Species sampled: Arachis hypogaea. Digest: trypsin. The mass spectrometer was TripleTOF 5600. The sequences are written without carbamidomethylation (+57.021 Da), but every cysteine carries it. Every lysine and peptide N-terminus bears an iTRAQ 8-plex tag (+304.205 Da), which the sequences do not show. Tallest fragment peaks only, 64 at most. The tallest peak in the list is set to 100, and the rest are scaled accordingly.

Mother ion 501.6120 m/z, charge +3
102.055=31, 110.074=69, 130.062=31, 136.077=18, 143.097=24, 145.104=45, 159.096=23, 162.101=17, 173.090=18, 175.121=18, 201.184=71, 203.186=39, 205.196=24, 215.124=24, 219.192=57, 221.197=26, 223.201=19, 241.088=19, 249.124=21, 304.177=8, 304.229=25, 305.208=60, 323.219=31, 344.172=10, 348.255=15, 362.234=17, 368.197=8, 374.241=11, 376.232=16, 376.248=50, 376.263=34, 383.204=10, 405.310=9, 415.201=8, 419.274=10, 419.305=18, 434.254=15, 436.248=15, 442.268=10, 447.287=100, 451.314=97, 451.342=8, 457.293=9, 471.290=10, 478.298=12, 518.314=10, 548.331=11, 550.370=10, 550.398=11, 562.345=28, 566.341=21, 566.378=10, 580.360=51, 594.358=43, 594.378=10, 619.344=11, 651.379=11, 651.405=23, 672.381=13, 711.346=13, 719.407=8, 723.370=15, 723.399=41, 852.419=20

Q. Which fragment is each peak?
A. 451.314 -> y1 +K; 580.360 -> y2 +E; 651.405 -> y3 +A; 376.248 -> b1 +A; 447.287 -> b2 +A; 594.358 -> b3 +F; 723.399 -> b4 +E; 562.345 -> y2-H2O; 348.255 -> a1; 102.055 -> imm E

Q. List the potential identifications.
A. AAFEEAEK
How sure: firm, 99%
Competing matches: none in contention

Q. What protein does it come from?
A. Calreticulin (Ahy_A09g044816, A0A445BKU9), residues 362 to 369 (not unique: other genes encoding it, 1).

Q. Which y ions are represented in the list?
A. y1, y2 and y3.

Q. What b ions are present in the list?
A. b1, b2, b3 and b4.

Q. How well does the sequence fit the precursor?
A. The m/z calculates to 501.6152, so the error is -6.4 ppm.